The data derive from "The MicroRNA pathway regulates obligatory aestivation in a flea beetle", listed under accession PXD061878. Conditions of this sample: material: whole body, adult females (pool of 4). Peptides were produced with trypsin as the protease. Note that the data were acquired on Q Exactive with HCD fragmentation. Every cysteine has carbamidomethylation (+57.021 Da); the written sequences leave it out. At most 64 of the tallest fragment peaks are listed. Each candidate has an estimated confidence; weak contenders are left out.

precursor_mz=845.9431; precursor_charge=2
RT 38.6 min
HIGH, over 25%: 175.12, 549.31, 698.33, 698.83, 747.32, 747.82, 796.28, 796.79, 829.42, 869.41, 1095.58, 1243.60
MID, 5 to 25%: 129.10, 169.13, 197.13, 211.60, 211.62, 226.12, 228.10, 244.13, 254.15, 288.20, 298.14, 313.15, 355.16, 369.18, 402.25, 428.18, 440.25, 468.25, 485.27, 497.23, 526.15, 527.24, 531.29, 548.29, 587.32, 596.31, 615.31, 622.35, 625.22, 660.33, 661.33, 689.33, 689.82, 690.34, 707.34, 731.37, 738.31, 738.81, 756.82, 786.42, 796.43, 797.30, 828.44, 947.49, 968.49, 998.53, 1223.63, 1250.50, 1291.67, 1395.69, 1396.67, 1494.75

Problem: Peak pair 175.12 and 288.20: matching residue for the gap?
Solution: Difference 113.08, in line with leucine or isoleucine (L/I) (residue mass 113.08).

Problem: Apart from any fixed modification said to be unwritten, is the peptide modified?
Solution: None to report.

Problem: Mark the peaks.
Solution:
- 175.12: y1
- 288.20: y2
- 998.53: y8
- 1095.58: y9
- 548.29: y9 2+
- 1223.63: y10
- 1395.69: y12
- 1494.75: y13
- 197.13: b2
- 468.25: b5
- 596.31: b6
- 661.33: y11-NH3 2+
- 169.13: a2
- 440.25: a5

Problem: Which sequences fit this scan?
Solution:
1. VPVGDQPPDIEQQIR - almost certain, 99%

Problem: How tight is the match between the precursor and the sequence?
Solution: Calculation gives m/z 845.9416, hence an error of +1.8 ppm.

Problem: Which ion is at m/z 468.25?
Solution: The signal at m/z 468.25 is annotated b5: the first 5 residues (VPVGD), charge 1+.

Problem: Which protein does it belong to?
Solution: dynamin GTPase (PSYICH_LOCUS13350, A0A9P0D386), residues 153 to 167.

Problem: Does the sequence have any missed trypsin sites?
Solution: The peptide contains none.